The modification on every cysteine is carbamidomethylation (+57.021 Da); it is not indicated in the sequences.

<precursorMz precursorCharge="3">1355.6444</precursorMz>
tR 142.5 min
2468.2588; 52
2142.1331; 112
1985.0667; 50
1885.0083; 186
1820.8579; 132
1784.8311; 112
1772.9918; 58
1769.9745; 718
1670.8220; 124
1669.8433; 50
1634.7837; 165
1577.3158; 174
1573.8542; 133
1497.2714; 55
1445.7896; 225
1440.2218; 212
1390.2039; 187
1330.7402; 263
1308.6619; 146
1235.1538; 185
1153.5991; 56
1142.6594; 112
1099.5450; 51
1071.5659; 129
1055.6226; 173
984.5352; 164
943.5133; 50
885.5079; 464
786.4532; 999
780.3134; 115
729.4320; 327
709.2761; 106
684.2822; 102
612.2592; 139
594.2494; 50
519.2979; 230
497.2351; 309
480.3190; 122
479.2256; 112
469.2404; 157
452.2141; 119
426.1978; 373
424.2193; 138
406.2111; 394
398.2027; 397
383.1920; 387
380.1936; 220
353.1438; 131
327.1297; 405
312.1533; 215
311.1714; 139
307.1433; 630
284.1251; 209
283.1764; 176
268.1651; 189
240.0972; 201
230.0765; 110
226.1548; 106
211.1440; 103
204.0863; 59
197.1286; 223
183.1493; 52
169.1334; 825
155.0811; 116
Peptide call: DGGPVADDADCITYFYYSAVDPVKDTSSGLVGPLLVCK (prob. 0.99)
Chemical formula: C180H274N42O61S2; Cleavages seen: 22 of 37; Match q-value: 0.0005; Source protein: ferroxidase (cp, A0A1S3KL83); Order not shown by the fragments: D1-G3, A9-I12, T13-F15, S18-V20, P22-V23, T26-S27, G29-L30, P33-L34, C37-K38
Explained peaks: 307.1433 is y2; 406.2111 is y3; 519.2979 is y4; 729.4320 is y6; 786.4532 is y7; 885.5079 is y8; 1055.6226 is y10; 1142.6594 is y11; 1330.7402 is y13; 1445.7896 is y14; 1573.8542 is y15; 1769.9745 is y17; 1885.0083 is y18; 2142.1331 is y21; 1071.5659 is y21^2+; 2468.2588 is y23; 1440.2218 is y26^2+; 1669.8433 is y30^2+; 1784.8311 is y32^2+; 230.0765 is b3; 327.1297 is b4; 426.1978 is b5; 497.2351 is b6; 612.2592 is b7; 479.2256 is b6-H2O; 594.2494 is b7-H2O; 709.2761 is b8-H2O; 780.3134 is b9-H2O; 398.2027 is a5; 469.2404 is a6; 155.0811 is int GP; 169.1334 is int PV-CO; 183.1493 is int PL-CO; 197.1286 is int PV; 211.1440 is int PL; 268.1651 is int PVA; 311.1714 is int GGPV; 312.1533 is int VDP; 383.1920 is int PVAD

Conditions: The sample is from Salmo salar. Experimental condition: material: blood plasma. The digestion used trypsin. Mass spectrometer: Q Exactive.